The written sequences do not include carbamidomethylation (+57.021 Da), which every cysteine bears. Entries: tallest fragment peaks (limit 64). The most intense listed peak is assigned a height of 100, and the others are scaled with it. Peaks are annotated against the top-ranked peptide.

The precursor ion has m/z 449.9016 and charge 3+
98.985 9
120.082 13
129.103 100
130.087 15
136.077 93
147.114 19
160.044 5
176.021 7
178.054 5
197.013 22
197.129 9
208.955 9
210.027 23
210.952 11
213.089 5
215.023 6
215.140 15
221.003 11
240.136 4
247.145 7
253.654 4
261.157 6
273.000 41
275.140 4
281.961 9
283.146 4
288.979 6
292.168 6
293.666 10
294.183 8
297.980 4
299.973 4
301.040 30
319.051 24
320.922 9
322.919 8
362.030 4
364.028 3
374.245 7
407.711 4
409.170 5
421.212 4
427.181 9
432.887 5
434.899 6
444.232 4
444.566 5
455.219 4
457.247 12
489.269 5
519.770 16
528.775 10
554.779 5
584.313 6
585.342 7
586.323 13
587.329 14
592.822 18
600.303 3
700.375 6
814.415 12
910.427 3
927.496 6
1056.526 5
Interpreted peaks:
| m/z | ion |
|---|---|
| 129.103 | y1-H2O |
| 136.077 | imm(Y) |
| 147.114 | y1 |
| 592.822 | y9(2+) |
| 519.770 | y8-H2O(2+) |
| 130.087 | y1-NH3 |
| 120.082 | imm(F) |
| 457.247 | y3 |
| 814.415 | y6 |
| 528.775 | y8(2+) |
| 294.183 | y2 |
| 585.342 | y4 |
| 584.313 | y9-NH3(2+) |
| 927.496 | y7 |
| 700.375 | y5 |
| 292.168 | b2 |
| 444.566 | prec-NH3(3+) iso1 |
| 275.140 | b2-NH3 |
| 421.212 | b3 |
| 407.711 | y6(2+) |
| 444.232 | prec-NH3(3+) |
Assignment: YKEINDKYFK (near certain, 99%)
Elemental formula: C64H94N14O18; Backbone bonds with an ion: 9 of 9; Neutral mass: 1346.683 Da

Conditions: The digesting enzyme was trypsin. What were the spectra measured on? Q Exactive.